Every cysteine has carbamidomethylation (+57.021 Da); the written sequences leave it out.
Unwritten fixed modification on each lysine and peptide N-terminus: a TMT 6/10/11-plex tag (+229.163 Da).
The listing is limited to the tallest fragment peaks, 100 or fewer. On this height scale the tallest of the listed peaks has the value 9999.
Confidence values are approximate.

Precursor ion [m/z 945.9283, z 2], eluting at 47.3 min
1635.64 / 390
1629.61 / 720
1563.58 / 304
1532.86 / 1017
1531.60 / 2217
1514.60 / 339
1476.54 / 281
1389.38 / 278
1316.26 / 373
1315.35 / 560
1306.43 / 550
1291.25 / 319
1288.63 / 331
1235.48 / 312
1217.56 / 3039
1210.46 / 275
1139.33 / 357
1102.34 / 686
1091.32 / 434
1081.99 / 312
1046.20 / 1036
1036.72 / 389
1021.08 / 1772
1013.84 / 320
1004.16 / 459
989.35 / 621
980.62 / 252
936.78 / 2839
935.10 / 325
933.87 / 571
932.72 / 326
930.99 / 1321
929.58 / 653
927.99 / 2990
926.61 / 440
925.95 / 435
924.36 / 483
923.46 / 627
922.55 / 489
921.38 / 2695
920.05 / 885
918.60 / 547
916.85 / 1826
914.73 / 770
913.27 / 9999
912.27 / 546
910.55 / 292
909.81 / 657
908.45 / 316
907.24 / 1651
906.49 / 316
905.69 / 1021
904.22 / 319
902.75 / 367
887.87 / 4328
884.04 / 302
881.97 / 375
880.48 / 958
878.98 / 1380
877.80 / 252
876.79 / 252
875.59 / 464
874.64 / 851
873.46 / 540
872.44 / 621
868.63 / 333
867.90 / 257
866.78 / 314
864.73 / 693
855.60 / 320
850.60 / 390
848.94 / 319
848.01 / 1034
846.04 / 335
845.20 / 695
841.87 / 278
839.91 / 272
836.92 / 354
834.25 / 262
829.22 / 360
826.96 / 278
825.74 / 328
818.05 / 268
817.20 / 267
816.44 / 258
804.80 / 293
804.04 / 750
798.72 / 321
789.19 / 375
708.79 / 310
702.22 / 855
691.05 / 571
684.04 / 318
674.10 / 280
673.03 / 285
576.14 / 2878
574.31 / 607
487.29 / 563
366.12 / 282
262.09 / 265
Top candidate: SGLSQSMS[Phospho]IDAQDSR - 95%
Molecular formula: C69[13C]4H125N21[15N]O32PS | Explained intensity: 23% | Bond coverage: 7 of 14 | Organism: Mus musculus | Stretches of unproven order: S1-L3, M7-D10, A11-Q12, S14-R15
Peak annotations: y2 = 262.09, b3 = 487.29, b4 = 574.31, y5 = 576.14, b5 = 702.22, b6 = 789.19, prec-18^2+ = 936.78, b8-98 = 989.35, y10-98 = 1091.32, b10-98 = 1217.56, b11-98 = 1288.63, y12-98 = 1306.43, b10 = 1315.35, b10 isotope = 1316.26, y14-98 = 1476.54, b12 = 1514.60, b13-98 = 1531.60, b13 = 1629.61

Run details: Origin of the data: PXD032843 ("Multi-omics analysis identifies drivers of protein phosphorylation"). Sampled organism(s): Mus musculus. Recorded for this sample: strain: Collaborative Cross strains (mixed in multiplex); material: liver; treatment: fasted 6 hours; extract: Fe-NTA phosphopeptide enrichment; multiplexed samples: male and female mice of 58 Collaborative Cross strains plus pooled reference. Proteolytic enzyme: trypsin. Fragmented using CID. Low-resolution MS/MS; allow 0.5 m/z on fragment masses.